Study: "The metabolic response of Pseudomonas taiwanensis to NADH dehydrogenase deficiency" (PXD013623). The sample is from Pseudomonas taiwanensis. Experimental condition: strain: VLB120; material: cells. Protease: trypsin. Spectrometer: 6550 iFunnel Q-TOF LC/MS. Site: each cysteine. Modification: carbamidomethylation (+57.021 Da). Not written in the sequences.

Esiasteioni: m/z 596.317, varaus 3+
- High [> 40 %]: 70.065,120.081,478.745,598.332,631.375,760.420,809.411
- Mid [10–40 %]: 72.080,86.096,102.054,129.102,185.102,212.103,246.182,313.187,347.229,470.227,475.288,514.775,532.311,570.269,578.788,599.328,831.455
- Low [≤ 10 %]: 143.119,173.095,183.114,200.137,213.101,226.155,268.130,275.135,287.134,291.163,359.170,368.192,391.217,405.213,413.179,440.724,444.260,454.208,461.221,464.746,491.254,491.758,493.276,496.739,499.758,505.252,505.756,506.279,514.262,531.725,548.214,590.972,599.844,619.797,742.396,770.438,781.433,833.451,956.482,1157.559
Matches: {"KPSPTSPNFAEVGQTVK": 0.90}
PTMs: none | Cleavages seen: 10 of 16 | Source protein: Biotin carboxyl carrier protein of acetyl-CoA carboxylase (HU747_21850, A0ABR6VCN7) | Taxon: Pseudomonas taiwanensis | Measured neutral mass: 1785.929 Da | Residues the ladder does not order: K1-P2, P4-N8, V16-K17
Annotated peaks: 70.065 [Imm-P], 72.080 [Imm-V], 102.054 [Imm-E], 120.081 [Imm-F], 129.102 [y1-H2O], 212.103 [PN internal], 226.155 [b2], 246.182 [y2], 287.134 [GQT internal], 313.187 [b3], 347.229 [y3], 359.170 [PNF internal], 405.213 [b8^2+], 470.227 [b9-NH3^2+], 475.288 [y4], 478.745 [b9^2+], 493.276 [b5-H2O], 505.252 [b10-H2O^2+], 505.756 [b10-NH3^2+], 514.262 [b10^2+], 532.311 [y5], 570.269 [b11-NH3^2+], 578.788 [b11^2+], 619.797 [b12-NH3^2+], 631.375 [y6], 742.396 [y7-H2O], 760.420 [y7], 809.411 [b8], 831.455 [y8], 956.482 [b9]